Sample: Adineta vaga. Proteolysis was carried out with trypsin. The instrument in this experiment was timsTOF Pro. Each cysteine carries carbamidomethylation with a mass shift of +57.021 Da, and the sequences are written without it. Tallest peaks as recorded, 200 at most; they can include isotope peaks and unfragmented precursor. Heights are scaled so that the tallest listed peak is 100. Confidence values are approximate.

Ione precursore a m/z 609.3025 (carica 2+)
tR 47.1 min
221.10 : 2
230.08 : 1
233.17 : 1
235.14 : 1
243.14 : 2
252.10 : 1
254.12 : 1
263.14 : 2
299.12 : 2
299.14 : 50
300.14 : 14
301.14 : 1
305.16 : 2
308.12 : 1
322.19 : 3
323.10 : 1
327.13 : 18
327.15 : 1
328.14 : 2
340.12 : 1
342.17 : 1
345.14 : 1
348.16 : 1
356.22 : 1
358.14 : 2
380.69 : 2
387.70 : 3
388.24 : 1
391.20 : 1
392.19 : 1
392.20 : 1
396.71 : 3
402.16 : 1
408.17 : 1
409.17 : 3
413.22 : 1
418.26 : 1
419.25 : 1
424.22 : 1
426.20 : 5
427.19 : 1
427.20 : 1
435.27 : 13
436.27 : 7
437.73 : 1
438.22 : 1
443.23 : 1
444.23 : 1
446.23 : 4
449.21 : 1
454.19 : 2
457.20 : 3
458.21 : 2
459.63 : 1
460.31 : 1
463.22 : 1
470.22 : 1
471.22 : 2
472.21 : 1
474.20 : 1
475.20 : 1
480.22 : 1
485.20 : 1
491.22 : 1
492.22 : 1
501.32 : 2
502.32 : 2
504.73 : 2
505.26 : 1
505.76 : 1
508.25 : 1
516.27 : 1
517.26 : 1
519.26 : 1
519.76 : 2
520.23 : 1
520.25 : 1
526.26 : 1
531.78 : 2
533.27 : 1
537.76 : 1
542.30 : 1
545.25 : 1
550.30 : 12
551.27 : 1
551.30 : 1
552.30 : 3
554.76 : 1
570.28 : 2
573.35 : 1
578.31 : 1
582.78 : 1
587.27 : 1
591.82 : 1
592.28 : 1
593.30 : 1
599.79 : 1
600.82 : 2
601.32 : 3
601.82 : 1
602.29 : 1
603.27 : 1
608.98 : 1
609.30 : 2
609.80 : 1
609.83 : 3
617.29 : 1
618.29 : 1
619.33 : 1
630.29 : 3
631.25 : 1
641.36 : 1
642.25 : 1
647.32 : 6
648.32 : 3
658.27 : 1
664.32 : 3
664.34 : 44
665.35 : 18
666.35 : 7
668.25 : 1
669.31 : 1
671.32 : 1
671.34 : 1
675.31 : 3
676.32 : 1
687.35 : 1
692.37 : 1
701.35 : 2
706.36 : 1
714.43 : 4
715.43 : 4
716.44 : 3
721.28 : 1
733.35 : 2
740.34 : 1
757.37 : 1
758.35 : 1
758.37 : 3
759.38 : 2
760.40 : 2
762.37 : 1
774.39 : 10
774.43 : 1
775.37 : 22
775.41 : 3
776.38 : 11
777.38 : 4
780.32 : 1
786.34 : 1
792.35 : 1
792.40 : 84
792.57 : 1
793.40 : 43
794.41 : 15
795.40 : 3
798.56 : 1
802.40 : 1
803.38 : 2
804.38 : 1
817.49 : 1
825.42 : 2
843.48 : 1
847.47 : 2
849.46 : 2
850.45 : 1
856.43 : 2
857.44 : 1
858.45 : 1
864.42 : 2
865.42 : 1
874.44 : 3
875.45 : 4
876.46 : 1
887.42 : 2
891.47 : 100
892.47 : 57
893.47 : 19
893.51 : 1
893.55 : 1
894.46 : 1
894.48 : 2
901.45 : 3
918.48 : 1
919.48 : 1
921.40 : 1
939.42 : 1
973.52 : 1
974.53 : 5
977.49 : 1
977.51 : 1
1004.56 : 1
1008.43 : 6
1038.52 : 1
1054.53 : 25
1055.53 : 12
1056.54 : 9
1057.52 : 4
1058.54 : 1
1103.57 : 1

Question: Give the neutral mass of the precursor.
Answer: 1216.590 Da, the result of (m/z minus 1.00728) times 2.

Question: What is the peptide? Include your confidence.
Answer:
1) YYVQNDIFR [high]

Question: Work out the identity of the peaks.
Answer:
  322.19 y2
  435.27 y3
  550.30 y4
  664.34 y5
  792.40 y6
  396.71 y6++
  891.47 y7
  446.23 y7++
  1054.53 y8
  327.13 b2
  426.20 b3
  305.16 y2-NH3
  533.27 y4-NH3
  647.32 y5-NH3
  774.39 y6-H2O
  775.37 y6-NH3
  387.70 y6-H2O++
  874.44 y7-NH3
  437.73 y7-NH3++
  519.26 y8-NH3++
  299.14 a2
  609.30 p++
  230.08 internal-ND
  263.14 internal-YV
  342.17 internal-VQN
  457.20 internal-VQND
  471.22 internal-QNDI
  300.14 a2 13C
  328.14 b2 13C
  427.20 b3 13C
  436.27 y3 13C
  458.21 internal-VQND 13C
  551.30 y4 13C
  648.32 y5-NH3 13C
  665.35 y5 13C
  666.35 y5 13C2
  776.38 y6-NH3 13C
  777.38 y6-NH3 13C2
  793.40 y6 13C
  794.41 y6 13C2
  892.47 y7 13C
  893.47 y7 13C2
  1055.53 y8 13C
  1056.54 y8 13C2

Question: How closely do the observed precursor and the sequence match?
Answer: The expected m/z is 609.3011, making the error +2.3 ppm.

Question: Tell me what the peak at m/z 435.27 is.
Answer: m/z 435.27 is y3: the last 3 residues (IFR), charge 1+.

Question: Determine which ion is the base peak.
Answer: The ion at m/z 891.47 is y7, corresponding to the last 7 residues (VQNDIFR), charge 1+.

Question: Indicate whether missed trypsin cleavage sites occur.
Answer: None.